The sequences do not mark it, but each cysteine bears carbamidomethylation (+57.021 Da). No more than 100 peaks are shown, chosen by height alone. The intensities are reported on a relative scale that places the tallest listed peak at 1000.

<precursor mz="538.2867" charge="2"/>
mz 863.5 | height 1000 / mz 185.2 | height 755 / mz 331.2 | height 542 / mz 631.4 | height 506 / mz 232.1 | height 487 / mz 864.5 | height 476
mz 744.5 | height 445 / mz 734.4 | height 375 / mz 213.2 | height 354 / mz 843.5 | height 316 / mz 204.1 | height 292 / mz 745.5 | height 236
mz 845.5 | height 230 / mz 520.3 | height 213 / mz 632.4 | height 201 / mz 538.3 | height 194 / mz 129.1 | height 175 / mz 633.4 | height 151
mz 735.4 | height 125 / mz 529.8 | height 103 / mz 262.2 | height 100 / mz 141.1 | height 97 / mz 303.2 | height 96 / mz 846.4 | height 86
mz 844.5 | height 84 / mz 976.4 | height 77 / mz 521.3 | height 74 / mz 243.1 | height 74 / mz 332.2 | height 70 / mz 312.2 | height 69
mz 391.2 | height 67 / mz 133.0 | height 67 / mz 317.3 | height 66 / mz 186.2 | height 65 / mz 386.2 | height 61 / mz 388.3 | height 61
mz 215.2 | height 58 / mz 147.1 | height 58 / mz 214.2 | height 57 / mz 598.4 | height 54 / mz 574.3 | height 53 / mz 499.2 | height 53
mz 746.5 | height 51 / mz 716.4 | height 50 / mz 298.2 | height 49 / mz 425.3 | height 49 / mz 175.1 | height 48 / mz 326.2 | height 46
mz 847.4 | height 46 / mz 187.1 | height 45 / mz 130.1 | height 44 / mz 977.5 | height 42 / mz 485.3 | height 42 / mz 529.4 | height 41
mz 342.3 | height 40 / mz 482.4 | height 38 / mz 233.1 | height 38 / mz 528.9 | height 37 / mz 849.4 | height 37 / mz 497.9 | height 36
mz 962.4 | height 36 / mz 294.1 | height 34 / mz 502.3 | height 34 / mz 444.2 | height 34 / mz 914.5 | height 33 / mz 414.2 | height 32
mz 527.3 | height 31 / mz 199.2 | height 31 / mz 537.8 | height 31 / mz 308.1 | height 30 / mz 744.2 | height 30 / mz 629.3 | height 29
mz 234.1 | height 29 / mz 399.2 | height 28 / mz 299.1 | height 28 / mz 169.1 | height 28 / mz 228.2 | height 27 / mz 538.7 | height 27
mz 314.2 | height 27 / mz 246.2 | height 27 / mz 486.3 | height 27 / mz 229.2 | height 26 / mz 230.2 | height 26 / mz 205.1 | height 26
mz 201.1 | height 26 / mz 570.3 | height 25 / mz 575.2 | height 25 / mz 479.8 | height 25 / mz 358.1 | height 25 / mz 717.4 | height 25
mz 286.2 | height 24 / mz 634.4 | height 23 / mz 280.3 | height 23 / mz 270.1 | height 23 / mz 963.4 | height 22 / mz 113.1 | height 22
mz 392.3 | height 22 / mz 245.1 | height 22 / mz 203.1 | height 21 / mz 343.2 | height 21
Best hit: VIETLEESR
Assignment confidence: 99%
Other candidates: none in contention
Molecular formula: C45H78N12O18; Monoisotopic mass: 1074.5557 Da; Mass error: +2.9 ppm; Matched intensity: 41%; Bonds covered: 8 of 8; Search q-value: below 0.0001; Taxon: Nitrosopumilus maritimus; Order taken from the database: none
Identified fragments: 175.1 y1 | 185.2 a2 | 213.2 b2 | 262.2 y2 | 314.2 a3 | 342.3 b3 | 391.2 y3 | 392.3 y3 isotope | 425.3 b4-H2O | 502.3 y4-H2O | 520.3 y4 | 521.3 y4 isotope | 633.4 y5 | 634.4 y5 isotope | 716.4 y6-H2O | 734.4 y6 | 735.4 y6 isotope | 845.5 y7-H2O | 863.5 y7 | 864.5 y7 isotope | 976.4 y8 | 977.5 y8 isotope

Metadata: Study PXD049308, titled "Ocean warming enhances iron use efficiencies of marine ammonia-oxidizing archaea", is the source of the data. Organism of origin: Nitrosopumilus maritimus SCM1. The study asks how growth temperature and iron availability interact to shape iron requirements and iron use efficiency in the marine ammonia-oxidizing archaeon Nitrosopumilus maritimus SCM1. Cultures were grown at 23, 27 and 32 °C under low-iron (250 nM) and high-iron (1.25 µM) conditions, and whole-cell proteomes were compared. The sample: strain: SCM1; material: whole cells; medium: trace metal clean medium with 1 mM ammonia. The proteins had been digested by trypsin. Measurements were performed with Orbitrap Fusion as the instrument. MS2 resolution: low (0.5 m/z tolerance).